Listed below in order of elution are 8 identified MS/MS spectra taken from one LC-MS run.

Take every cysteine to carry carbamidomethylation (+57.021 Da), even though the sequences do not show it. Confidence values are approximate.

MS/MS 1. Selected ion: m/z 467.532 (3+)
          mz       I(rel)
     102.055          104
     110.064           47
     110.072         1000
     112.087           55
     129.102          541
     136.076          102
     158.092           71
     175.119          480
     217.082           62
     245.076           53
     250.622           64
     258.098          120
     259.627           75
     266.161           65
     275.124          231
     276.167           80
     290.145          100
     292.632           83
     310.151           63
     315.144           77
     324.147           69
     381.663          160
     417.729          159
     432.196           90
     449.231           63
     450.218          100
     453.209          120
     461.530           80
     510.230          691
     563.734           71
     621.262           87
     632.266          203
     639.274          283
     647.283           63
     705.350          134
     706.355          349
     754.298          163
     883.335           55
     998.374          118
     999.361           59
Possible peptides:
1) HHKDEDEGYDR [very high]
Bonds covered: 10 of 10 | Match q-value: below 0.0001
Marked peaks: 110.072 -> imm(H), 510.230 -> y4, 175.119 -> y1, 639.274 -> y5, 275.124 -> b2, 632.266 -> y10(2+), 754.298 -> y6, 381.663 -> b6(2+), 453.209 -> y3, 998.374 -> y8, 102.055 -> imm(E), 136.076 -> imm(Y), 290.145 -> y2, 621.262 -> y5-H2O, 461.530 -> parent-H2O(3+), 315.144 -> b5-H2O(2+), 259.627 -> b4(2+), 158.092 -> y1-NH3, 563.734 -> y9(2+), 324.147 -> b5(2+), 266.161 -> HK internal, 250.622 -> b4-H2O(2+), 647.283 -> b5, 217.082 -> DE-CO internal, 112.087 -> imm(R-NH3), 883.335 -> y7, 245.076 -> DE internal

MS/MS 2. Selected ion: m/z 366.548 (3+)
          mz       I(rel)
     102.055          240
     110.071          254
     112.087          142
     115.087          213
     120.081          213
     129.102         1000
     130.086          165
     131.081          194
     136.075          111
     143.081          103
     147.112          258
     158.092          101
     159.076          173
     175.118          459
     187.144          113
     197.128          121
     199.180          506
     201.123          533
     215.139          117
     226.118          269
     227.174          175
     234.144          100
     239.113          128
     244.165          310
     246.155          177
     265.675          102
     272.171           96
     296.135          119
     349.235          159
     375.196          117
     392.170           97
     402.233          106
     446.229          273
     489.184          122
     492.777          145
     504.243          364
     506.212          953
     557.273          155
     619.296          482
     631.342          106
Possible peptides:
1) LKPQASAASPK [high]
Bonds covered: 5 of 10 | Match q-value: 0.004
Marked peaks: 129.102 -> y1-H2O, 244.165 -> y2, 147.112 -> y1, 130.086 -> y1-NH3, 492.777 -> y10(2+), 402.233 -> y4, 631.342 -> y7

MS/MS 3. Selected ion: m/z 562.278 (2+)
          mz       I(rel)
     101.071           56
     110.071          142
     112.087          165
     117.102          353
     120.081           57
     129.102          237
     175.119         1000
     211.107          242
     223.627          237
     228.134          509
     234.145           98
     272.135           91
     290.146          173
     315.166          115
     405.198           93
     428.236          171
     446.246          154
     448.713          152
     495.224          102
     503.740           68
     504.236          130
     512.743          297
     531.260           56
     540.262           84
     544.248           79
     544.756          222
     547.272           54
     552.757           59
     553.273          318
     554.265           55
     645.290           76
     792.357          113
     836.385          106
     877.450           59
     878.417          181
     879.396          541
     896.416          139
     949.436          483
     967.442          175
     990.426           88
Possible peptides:
1) VQSFTDRDR [very high]
Bonds covered: 6 of 8 | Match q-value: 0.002
Marked peaks: 175.119 -> y1, 879.396 -> y7-NH3, 228.134 -> b2, 949.436 -> b8, 553.273 -> parent-H2O(2+), 512.743 -> y8(2+), 211.107 -> b2-NH3, 878.417 -> y7-H2O, 290.146 -> y2, 428.236 -> y3-H2O, 112.087 -> imm(R-NH3), 446.246 -> y3, 448.713 -> y7(2+), 896.416 -> y7, 315.166 -> b3, 792.357 -> y6-NH3, 405.198 -> y6(2+), 272.135 -> y2-H2O, 544.248 -> y4-NH3, 645.290 -> y5-NH3, 503.740 -> y8-H2O(2+), 120.081 -> imm(F), 101.071 -> imm(Q)

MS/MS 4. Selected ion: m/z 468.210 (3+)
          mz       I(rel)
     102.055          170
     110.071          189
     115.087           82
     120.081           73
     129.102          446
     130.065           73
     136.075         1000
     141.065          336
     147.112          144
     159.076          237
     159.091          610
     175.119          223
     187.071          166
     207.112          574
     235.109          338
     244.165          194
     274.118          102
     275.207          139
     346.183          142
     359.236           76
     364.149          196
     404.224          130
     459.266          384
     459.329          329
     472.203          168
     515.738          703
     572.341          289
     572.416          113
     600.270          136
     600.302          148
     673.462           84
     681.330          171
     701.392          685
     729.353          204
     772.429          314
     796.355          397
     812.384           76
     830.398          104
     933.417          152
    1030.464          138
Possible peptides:
1) ADWPHDNYTQR [very high]
Bonds covered: 7 of 10 | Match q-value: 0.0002
Marked peaks: 136.075 -> imm(Y), 515.738 -> y8(2+), 159.091 -> imm(W), 796.355 -> y6, 159.076 -> a2, 175.119 -> y1, 110.071 -> imm(H), 681.330 -> y5, 187.071 -> b2, 933.417 -> y7, 1030.464 -> y8, 600.270 -> y9-NH3(2+), 404.224 -> y3

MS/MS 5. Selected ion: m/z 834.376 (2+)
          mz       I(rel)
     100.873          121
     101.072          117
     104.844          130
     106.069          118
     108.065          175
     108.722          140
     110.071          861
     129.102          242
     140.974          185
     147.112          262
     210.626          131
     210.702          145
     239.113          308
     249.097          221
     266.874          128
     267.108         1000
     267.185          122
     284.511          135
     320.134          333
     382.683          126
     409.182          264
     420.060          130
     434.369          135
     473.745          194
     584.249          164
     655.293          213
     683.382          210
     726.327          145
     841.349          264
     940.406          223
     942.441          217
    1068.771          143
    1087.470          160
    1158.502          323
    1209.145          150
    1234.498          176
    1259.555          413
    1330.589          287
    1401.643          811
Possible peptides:
1) HEAATAFVDAANCYK [very high]
Bonds covered: 11 of 14 | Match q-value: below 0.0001
Marked peaks: 267.108 -> b2, 110.071 -> imm(H), 1401.643 -> y13, 1259.555 -> y11, 320.134 -> b3-H2O, 1158.502 -> y10, 239.113 -> a2, 1330.589 -> y12, 409.182 -> b4, 841.349 -> y7, 147.112 -> y1, 129.102 -> y1-H2O, 940.406 -> y8, 249.097 -> b2-H2O, 942.441 -> b9, 655.293 -> y5, 584.249 -> y4, 1087.470 -> y9, 726.327 -> y6

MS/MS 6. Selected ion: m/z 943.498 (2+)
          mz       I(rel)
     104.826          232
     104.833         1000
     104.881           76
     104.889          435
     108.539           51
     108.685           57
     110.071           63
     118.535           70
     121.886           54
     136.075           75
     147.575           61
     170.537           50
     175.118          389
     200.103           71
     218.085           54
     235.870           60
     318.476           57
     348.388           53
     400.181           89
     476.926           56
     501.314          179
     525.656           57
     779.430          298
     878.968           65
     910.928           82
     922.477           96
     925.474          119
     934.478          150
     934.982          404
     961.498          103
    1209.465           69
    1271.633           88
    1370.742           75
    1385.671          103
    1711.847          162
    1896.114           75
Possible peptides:
1) AQEAVVNGRPFSENLVR [high]
Bonds covered: 6 of 16 | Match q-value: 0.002
Marked peaks: 934.982 -> parent-NH3(2+), 175.118 -> y1, 779.430 -> y14(2+), 501.314 -> y4, 1711.847 -> b16, 934.478 -> parent-H2O(2+), 925.474 -> b9, 1385.671 -> b13, 961.498 -> y8, 400.181 -> b4, 1271.633 -> y11-NH3, 1370.742 -> y12-NH3, 200.103 -> b2

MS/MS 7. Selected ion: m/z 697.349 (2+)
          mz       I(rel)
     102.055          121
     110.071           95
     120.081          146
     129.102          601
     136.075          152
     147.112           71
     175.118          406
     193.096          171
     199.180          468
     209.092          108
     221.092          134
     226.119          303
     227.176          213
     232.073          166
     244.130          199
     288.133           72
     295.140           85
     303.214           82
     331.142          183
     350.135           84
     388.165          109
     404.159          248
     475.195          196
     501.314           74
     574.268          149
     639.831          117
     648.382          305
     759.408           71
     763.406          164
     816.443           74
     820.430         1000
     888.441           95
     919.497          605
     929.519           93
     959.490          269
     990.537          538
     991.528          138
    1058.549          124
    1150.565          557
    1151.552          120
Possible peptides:
1) DKCAVGDFAAAIR [very high]
Bonds covered: 9 of 12 | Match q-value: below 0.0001
Marked peaks: 820.430 -> y8, 919.497 -> y9, 1150.565 -> y11, 990.537 -> y10, 175.118 -> y1, 648.382 -> y6, 226.119 -> b2-H2O, 404.159 -> b3, 244.130 -> b2, 475.195 -> b4, 331.142 -> CAV internal, 232.073 -> CA internal, 763.406 -> y7, 574.268 -> b5, 120.081 -> imm(F), 639.831 -> y12(2+), 388.165 -> CAVG internal, 501.314 -> y5

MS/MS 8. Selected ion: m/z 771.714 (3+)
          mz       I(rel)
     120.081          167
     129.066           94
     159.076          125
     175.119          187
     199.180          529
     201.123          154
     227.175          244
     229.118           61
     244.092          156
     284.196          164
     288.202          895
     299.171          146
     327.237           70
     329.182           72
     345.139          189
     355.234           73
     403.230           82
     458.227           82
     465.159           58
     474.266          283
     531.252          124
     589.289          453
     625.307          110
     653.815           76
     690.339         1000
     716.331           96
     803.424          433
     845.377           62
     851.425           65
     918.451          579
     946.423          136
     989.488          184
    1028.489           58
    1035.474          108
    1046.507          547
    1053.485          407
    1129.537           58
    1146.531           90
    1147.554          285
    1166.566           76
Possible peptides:
1) LLGASFFDSDLTGADLTDADLR [very high]
Bonds covered: 16 of 21 | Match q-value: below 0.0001
Marked peaks: 690.339 -> y6, 288.202 -> y2, 918.451 -> y8, 1046.507 -> y10, 199.180 -> a2, 589.289 -> y5, 803.424 -> y7, 1053.485 -> b10, 1147.554 -> y11, 474.266 -> y4, 227.175 -> b2, 345.139 -> TGAD internal, 175.119 -> y1, 989.488 -> y9, 120.081 -> imm(F), 284.196 -> b3, 244.092 -> GAD internal, 201.123 -> DL-CO internal, 159.076 -> AS internal, 1035.474 -> b10-H2O, 129.066 -> GA internal, 403.230 -> y3, 1166.566 -> b11, 355.234 -> b4, 329.182 -> LGAS internal, 327.237 -> a4, 851.425 -> b8, 229.118 -> DL internal, 1028.489 -> y10-H2O, 465.159 -> FDSD internal, 1129.537 -> y11-H2O

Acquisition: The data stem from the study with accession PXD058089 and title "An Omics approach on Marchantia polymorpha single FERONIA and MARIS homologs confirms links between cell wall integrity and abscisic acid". The biological source of the sample is Marchantia polymorpha. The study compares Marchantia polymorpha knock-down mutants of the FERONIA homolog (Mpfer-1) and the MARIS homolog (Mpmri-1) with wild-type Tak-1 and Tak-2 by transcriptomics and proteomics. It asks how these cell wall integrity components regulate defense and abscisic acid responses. Conditions of this sample: run type: fraction series; material: thallus with rhizoids; pooled conditions: Tak-1, Tak-2, Mpfer-1, Mpmri-1; extract: strong cation exchange fractionation; fraction: SCX fraction 8. Cleavage enzyme: trypsin. Instrument: Q Exactive Plus (fragmentation by HCD).